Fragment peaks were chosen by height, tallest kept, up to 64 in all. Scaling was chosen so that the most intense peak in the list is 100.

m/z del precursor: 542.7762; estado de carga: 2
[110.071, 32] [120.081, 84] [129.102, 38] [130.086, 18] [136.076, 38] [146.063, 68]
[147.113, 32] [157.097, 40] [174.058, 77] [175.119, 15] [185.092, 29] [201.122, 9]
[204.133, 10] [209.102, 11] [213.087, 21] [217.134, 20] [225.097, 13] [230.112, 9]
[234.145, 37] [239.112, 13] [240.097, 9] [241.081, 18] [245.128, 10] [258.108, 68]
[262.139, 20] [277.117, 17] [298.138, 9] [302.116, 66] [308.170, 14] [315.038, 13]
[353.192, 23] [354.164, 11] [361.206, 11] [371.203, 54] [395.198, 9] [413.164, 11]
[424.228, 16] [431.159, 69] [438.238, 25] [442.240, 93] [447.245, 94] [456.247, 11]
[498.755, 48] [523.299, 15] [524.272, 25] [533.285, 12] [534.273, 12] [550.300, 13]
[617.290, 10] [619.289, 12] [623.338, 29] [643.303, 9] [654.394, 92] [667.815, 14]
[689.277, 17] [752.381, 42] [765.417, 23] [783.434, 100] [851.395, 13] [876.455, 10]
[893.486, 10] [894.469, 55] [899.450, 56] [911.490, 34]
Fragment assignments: 110.071 is imm. H, 129.102 is y1-H2O, 130.086 is y1-NH3, 146.063 is a1, 147.113 is y1, 174.058 is b1, 209.102 is internal-AH, 225.097 is internal-HS, 230.112 is internal-QE-CO, 234.145 is y2, 240.097 is internal-QE-H2O, 258.108 is internal-QE, 302.116 is b2, 308.170 is internal-VAH, 353.192 is y3-H2O, 371.203 is y3, 424.228 is y4-H2O, 431.159 is b3, 442.240 is y4, 447.245 is y8-H2O 2+, 456.247 is y8 2+, 523.299 is y5-H2O, 654.394 is y6, 765.417 is y7-H2O, 783.434 is y7, 893.486 is y8-H2O, 894.469 is y8-NH3, 911.490 is y8
Sequence: [Acetyl]-MQELVAHSK [almost certain]
Modifications: acetylation on the N-terminus
Formula: C46H77N13O15S
Calculated mass: 1083.5383 Da
Explained intensity: 61%
Bonds covered: 7 of 8
Protein match: Zinc finger protein 414 (ZNF414, Q96IQ9)
Taxon: Homo sapiens
Precursor neutral mass: 1083.538 Da
Residues the ladder does not order: L4-V5

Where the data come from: Taxonomy: Homo sapiens. The technique used to fragment the peptides was HCD.